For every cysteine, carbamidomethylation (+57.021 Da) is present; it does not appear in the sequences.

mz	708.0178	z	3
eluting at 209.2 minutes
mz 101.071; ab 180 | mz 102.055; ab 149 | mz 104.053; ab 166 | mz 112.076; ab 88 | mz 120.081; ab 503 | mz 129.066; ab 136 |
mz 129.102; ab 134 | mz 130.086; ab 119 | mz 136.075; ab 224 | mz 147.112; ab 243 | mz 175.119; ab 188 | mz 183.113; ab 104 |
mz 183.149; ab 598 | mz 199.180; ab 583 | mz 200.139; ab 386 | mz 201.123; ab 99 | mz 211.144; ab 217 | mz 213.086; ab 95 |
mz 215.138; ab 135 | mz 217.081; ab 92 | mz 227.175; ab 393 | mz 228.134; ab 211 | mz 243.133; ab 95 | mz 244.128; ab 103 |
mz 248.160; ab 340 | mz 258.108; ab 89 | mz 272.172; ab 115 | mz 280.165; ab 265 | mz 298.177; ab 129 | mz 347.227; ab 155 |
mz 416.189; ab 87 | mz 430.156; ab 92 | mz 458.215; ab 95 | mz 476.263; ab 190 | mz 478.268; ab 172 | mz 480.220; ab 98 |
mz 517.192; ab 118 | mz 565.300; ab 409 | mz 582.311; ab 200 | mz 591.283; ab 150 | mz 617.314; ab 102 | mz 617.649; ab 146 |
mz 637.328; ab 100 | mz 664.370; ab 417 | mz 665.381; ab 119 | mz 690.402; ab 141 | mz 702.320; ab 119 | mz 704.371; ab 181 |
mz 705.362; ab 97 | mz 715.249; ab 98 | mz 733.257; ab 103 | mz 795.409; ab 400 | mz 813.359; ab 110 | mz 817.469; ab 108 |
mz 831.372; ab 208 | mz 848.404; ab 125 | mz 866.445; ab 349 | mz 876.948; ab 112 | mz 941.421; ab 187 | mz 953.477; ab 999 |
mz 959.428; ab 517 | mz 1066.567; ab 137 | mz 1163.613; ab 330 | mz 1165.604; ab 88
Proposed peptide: ILTDSN[+0.9840]GEQPLSAMVSMVTK, 0.99
Calculated monoisotopic mass: 2121.0334 Da | Error: -0.8 ppm | Share of listed intensity explained: 67% | Backbone bonds with an ion: 13 of 19 | From protein: Ubiquitin-like modifier-activating enzyme 1 (UBA1, P22314) | Position in protein: 207-226 | Observed mass: 2121.032 Da | Residues whose order the peaks leave open: T3-E8
Fragment annotation: immonium Q at 101.071; immonium E at 102.055; immonium M at 104.053; y1-H2O at 129.102; y1-NH3 at 130.086; y1 at 147.112; LS-H2O internal at 183.113; PL-CO internal at 183.149; a2 at 199.180; LS internal at 201.123; PL internal at 211.144; LT internal at 215.138; TD internal at 217.081; b2 at 227.175; y2 at 248.160; EQ internal at 258.108; PLS-H2O internal at 280.165; PLS internal at 298.177; y3 at 347.227; N[+0.9840]GEQ internal at 430.156; y4 at 478.268; y5 at 565.300; y11++ at 582.311; y12-H2O++ at 637.328; y6 at 664.370; y7 at 795.409; b8-H2O at 813.359; b8 at 831.372; y8 at 866.445; b9-H2O at 941.421; y9 at 953.477; b9 at 959.428; y10 at 1066.567; y11 at 1163.613

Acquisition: Species of origin: Homo sapiens. The sample: material: colorectal tissue, microdissected cells (FFPE); clinical group: adenoma. The fragmentation method was HCD.